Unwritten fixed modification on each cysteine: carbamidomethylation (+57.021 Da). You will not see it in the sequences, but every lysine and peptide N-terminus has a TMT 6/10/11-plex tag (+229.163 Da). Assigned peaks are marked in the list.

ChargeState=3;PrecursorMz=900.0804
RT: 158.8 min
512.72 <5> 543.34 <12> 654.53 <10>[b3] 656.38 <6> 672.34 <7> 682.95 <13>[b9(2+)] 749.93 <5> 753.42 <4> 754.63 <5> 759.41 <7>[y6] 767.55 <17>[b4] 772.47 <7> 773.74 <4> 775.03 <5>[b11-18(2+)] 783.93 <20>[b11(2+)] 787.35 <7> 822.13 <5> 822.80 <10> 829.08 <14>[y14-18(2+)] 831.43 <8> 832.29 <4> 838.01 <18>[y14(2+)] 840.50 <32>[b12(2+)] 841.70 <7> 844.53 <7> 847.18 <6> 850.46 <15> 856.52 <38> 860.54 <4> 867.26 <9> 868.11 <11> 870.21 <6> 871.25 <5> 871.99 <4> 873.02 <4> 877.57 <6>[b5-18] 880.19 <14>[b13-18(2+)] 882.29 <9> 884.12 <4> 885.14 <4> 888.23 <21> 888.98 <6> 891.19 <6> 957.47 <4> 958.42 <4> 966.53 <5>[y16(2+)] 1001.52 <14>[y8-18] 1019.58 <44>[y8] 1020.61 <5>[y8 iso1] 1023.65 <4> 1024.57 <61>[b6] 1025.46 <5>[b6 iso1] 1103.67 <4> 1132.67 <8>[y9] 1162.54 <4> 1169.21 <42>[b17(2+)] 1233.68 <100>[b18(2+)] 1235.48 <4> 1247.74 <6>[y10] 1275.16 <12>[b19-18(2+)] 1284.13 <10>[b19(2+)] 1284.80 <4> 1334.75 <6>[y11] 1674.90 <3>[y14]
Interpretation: YTCIQEPNESDLPYHEMETL
Chance of being right: 0.99
Mods: only the fixed ones
Molecular formula: C114[13C]4H177N26[15N]O41S2
Theoretical neutral mass: 2697.2141 Da
Precursor mass error: +1.9 ppm
Intensity explained: 63%
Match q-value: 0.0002
Protein match: T-cell surface protein tactile (CD96, P40200)
Protein positions: 566-585
Stretches of unproven order: Y1-C3, Q5-E6, P7-E9, P13-Y14, H15-M17

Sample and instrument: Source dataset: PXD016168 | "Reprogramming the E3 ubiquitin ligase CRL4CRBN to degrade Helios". The biological source of the sample is Homo sapiens. Recorded for this sample: run type: fraction series; strain: Jurkat; material: cells; health: T-cell acute lymphoblastic leukemia cell line; time: 4 hours; tmt channels: vehicle (DMSO) x3, ALV1 1 µM, ALV2 1 µM; fraction: 18. The proteins underwent trypsin digestion. The mass spectrometer used was Orbitrap Fusion Lumos, with CID as the fragmentation method. Fragments were measured at unit resolution, so match them within 0.5 m/z.